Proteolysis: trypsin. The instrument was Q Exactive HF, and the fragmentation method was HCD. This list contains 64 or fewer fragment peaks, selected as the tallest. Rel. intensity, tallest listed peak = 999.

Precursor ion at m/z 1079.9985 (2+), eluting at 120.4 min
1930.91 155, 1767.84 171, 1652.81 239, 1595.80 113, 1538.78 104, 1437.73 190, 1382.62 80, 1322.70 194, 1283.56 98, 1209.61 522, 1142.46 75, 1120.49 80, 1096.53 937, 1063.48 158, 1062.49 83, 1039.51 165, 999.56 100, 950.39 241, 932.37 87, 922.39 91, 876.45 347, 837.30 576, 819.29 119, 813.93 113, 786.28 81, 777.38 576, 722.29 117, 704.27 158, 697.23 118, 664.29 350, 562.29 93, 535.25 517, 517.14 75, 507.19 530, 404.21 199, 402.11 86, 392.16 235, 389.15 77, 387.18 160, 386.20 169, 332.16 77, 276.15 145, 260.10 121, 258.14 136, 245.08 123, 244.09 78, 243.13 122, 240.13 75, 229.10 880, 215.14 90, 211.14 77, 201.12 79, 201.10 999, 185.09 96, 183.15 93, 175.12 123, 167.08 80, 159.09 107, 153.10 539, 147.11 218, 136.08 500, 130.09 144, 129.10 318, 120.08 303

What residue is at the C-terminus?
The residue is lysine (K).

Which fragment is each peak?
{"y1-H2O": 129.10, "y1-NH3": 130.09, "immonium Y": 136.08, "y1": 147.11, "a2": 201.10, "int. LE-CO": 215.14, "b2": 229.10, "int. LE": 243.13, "y2-H2O": 258.14, "int. MQ": 260.10, "y2": 276.15, "y3-H2O": 386.20, "y3-NH3": 387.18, "int. EMQ": 389.15, "b3": 392.16, "y3": 404.21, "b4": 507.19, "y4": 535.25, "y5": 664.29, "b7-H2O": 704.27, "b7": 722.29, "y6": 777.38, "b8-H2O": 819.29, "b8": 837.30, "y7": 876.45, "a9": 922.39, "b9": 950.39, "y8": 1039.51, "b10": 1063.48, "y9": 1096.53, "b11": 1120.49, "y10": 1209.61, "b12": 1283.56, "y11": 1322.70, "b13": 1382.62, "y12": 1437.73, "y13": 1538.78, "y14": 1595.80, "y15": 1652.81, "y16": 1767.84, "y17": 1930.91}

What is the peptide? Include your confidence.
  PMYDGGTDIIGYVLEMQEK, very high

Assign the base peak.
m/z 201.10 is due to a2, that is, the first 2 residues (PM), charge 1+, minus CO.